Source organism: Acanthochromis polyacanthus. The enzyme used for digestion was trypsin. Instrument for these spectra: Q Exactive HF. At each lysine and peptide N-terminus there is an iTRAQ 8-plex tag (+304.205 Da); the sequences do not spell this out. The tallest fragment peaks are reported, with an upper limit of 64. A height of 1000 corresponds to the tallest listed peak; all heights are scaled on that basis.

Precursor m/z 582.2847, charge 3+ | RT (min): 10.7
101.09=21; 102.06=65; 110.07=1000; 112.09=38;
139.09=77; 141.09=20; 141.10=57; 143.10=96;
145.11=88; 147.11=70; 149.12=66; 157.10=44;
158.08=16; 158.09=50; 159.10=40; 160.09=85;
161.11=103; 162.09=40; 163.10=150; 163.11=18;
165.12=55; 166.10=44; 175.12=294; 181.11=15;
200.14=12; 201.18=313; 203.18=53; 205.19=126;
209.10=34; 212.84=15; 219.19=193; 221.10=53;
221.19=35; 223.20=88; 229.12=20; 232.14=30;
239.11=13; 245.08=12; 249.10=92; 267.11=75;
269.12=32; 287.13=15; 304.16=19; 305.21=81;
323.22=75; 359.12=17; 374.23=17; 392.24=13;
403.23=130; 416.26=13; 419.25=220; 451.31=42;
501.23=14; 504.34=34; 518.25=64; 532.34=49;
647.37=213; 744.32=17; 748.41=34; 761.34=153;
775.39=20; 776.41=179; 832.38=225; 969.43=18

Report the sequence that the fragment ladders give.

Given a precursor m/z of 582.2847 and a charge of 3+, the neutral mass equals 1743.832 Da.

Take water plus a proton (19.018) as the start and read the y series from the C-terminus:
y1 175.12: +156.10 = R
y2 304.16: +129.04 = E
y3 403.23: +99.07 = V
y4 518.25: +115.02 = D
y6 761.34: +243.09 = a gap that could be D + Q, or E + N, or G + W
y7 832.38: +71.04 = A
y8 969.43: +137.05 = H
From the last y ion to the intact peptide (MH+): 775.41 = a stretch of undetermined residues

b series (read from the N-terminus; start 1.007, a proton):
b1 419.25: +418.24 = N with the terminal +304.21
b2 532.34: +113.09 = L/I
b3 647.37: +115.03 = D
b4 776.41: +129.04 = E

Together the steps give NLDEHA{243.09}DVER, with each open stretch written as its mass. Mass does not tell L from I, so L stands for either.

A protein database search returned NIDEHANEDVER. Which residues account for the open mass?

243.09: NE, 243.086 by calculation
Calculated mass 1743.833 Da; observed 1743.832 Da.

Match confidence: 99%
Ions assigned: y(1) = 175.12 | y(2) = 304.16 | y(3) = 403.23 | y(4) = 518.25 | y(6) = 761.34 | y(7) = 832.38 | y(8) = 969.43 | b(1) = 419.25 | b(2) = 532.34 | b(3) = 647.37 | b(4) = 776.41 | y(1)-NH3 = 158.09 | y(2)-NH3 = 287.13 | y(4)-NH3 = 501.23 | y(6)-NH3 = 744.32 | a(2) = 504.34 | a(4) = 748.41 | HA-CO internal = 181.11 | HA internal = 209.10 | ID internal = 229.12 | EH-CO internal = 239.11 | DE internal = 245.08 | EH-H2O internal = 249.10 | EH internal = 267.11 | NED internal = 359.12 | imm(E) = 102.06 | imm(H) = 110.07 | imm(R-NH3) = 112.09 | tag ion = 305.21